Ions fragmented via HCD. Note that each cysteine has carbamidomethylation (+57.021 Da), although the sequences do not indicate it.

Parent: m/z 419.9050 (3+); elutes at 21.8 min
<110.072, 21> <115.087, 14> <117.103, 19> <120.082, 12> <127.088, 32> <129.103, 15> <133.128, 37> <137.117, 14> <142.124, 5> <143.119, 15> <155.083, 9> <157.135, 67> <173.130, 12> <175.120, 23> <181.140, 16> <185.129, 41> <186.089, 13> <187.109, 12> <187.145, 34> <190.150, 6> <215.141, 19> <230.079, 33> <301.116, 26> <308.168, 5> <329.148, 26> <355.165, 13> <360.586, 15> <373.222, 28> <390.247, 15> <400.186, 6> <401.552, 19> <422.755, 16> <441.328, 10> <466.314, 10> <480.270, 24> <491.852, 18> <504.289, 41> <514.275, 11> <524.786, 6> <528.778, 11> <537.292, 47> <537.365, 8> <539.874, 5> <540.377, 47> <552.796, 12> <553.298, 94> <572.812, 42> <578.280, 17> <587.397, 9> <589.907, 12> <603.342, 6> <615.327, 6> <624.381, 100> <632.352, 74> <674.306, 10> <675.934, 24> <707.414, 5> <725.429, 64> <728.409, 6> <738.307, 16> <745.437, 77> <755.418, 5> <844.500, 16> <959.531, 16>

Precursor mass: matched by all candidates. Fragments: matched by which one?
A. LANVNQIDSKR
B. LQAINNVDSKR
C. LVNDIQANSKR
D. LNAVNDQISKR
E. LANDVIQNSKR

Result: E, LANDVIQNSKR.

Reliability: 0.99
Labelled peaks: 157.135 [a2], 175.120 [y1], 185.129 [b2], 301.116 [int(AND)], 308.168 [y5-17(2+)], 329.148 [int(NDV)], 373.222 [y6(2+)], 390.247 [y3], 400.186 [int(ANDV)], 422.755 [y7(2+)], 480.270 [y8(2+)], 504.289 [y4], 528.778 [y9-17(2+)], 537.292 [y9(2+)], 572.812 [y10(2+)], 615.327 [y5-17], 632.352 [y5], 728.409 [y6-17], 745.437 [y6], 844.500 [y7], 959.531 [y8]